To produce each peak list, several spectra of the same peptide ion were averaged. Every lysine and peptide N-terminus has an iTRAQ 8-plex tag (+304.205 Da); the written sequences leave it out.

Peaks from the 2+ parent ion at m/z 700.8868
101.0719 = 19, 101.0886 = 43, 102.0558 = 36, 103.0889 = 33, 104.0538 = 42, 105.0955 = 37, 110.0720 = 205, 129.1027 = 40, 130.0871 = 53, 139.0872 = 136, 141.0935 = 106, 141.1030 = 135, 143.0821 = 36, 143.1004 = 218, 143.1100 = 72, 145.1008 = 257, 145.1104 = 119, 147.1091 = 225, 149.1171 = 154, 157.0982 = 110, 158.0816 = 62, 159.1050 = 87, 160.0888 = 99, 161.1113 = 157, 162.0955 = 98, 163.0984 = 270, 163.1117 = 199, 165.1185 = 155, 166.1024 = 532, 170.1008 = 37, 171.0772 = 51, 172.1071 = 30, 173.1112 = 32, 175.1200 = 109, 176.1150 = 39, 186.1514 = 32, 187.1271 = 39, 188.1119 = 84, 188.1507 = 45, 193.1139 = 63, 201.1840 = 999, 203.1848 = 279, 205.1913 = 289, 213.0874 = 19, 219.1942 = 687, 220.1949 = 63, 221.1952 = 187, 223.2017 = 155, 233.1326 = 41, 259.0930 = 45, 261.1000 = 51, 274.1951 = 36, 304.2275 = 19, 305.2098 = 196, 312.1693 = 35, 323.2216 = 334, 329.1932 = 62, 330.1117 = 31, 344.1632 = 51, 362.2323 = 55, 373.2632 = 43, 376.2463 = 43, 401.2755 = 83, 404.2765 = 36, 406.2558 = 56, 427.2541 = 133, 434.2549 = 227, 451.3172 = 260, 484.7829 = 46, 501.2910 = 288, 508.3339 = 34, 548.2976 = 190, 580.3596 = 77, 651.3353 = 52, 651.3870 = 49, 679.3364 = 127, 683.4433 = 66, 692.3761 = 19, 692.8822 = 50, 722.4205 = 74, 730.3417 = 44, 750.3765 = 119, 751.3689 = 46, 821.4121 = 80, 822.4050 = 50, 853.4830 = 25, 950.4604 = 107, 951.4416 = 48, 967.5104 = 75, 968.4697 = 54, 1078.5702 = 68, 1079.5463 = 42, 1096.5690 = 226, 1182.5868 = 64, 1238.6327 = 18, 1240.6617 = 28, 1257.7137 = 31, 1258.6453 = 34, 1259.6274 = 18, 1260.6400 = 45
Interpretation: ENMAAEK
How sure: 0.99
Modifications: only the fixed ones
Matched intensity: 17%
Residues whose order the peaks leave open: none
Fragment matches: 451.3172 -> y1; 434.2549 -> b1; 305.2098 -> intact tag; 548.2976 -> b2; 679.3364 -> b3; 750.3765 -> b4; 950.4604 -> b6; 821.4121 -> b5; 580.3596 -> y2; 967.5104 -> y6; 406.2558 -> a1; 651.3353 -> a3; 822.4050 -> b5 isotope; 651.3870 -> y3; 751.3689 -> b4 isotope; 104.0538 -> immonium M; 102.0558 -> immonium E; 853.4830 -> y5; 692.3761 -> p-NH3++

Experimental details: The origin of the sample is Escherichia coli. Fragmentation method: HCD.